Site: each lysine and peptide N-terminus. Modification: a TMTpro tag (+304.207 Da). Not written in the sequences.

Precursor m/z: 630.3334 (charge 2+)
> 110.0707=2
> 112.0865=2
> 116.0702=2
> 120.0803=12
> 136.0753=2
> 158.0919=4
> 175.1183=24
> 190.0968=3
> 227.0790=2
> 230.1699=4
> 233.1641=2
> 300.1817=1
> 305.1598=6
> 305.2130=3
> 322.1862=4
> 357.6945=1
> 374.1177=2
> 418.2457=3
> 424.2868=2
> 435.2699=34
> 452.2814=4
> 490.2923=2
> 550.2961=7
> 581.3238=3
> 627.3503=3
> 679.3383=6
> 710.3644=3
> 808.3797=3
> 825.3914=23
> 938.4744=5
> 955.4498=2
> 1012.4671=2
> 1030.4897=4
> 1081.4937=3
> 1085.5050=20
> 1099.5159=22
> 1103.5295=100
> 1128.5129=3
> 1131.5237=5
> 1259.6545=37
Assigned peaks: 175.1183 (y1 +R), 322.1862 (y2 +F), 435.2699 (y3 +L), 550.2961 (y4 +D), 679.3383 (y5 +E), 808.3797 (y6 +E), 452.2814 (b1 +F), 581.3238 (b2 +E), 710.3644 (b3 +E), 825.3914 (b4 +D), 938.4744 (b5 +L), 158.0919 (y1-NH3), 305.1598 (y2-NH3), 418.2457 (y3-NH3), 424.2868 (a1), 1259.6545 (parent), 374.1177 (int(EED)), 112.0865 (imm. R-NH3), 120.0803 (imm. F), 305.2130 (tag ion)
Likeliest peptide: FEEDLFR (99%)
PTMs: only the fixed ones
Precursor error: +0.3 ppm
Matched intensity: 50%
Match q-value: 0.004
Observed mass: 1258.652 Da

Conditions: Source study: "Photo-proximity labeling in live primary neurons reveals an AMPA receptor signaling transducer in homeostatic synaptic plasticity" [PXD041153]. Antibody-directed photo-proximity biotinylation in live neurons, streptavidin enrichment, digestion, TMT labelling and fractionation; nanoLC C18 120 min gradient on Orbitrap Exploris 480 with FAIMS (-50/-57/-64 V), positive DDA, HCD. Sample details: organism: Rattus norvegicus; material: primary neurons. Cleavage enzyme: trypsin. The peptides were measured on Orbitrap Exploris 480. Charge deconvolution was applied to those fragments whose charge was readable.